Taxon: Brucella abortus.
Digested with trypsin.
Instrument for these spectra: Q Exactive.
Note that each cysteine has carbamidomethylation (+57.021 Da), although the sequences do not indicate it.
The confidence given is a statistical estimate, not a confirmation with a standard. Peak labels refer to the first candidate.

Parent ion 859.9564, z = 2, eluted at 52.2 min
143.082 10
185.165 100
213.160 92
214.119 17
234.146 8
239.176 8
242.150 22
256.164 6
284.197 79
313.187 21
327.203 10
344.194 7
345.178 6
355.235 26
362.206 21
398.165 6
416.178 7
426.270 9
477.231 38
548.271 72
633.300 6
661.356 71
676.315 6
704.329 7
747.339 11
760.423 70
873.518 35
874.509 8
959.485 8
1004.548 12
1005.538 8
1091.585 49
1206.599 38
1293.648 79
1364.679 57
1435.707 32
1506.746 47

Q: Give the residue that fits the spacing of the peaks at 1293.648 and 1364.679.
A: It works out to 71.031, which fits alanine (A) (residue mass 71.037).

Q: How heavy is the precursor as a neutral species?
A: M = (m/z − 1.00728) × 2 = 1717.898 Da.

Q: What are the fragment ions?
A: 234.146: y2; 362.206: y3; 477.231: y4; 548.271: y5; 661.356: y6; 760.423: y7; 873.518: y8; 1004.548: y9; 1091.585: y10; 1206.599: y11; 1293.648: y12; 1364.679: y13; 1435.707: y14; 1506.746: y15; 213.160: b2; 284.197: b3; 355.235: b4; 426.270: b5; 959.485: b10; 344.194: y3-H2O; 345.178: y3-NH3; 185.165: a2; 143.082: int(AA); 214.119: int(AAA); 242.150: int(VAA); 313.187: int(VAAA)

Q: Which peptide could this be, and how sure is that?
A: IVAAASDSMIVIADQSK, confident

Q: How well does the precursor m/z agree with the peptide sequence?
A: The error is +3.6 ppm relative to the theoretical m/z of 859.9533.

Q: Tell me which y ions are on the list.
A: y2, y3, y4, y5, y6, y7, y8, y9, y10, y11, y12, y13, y14 and y15.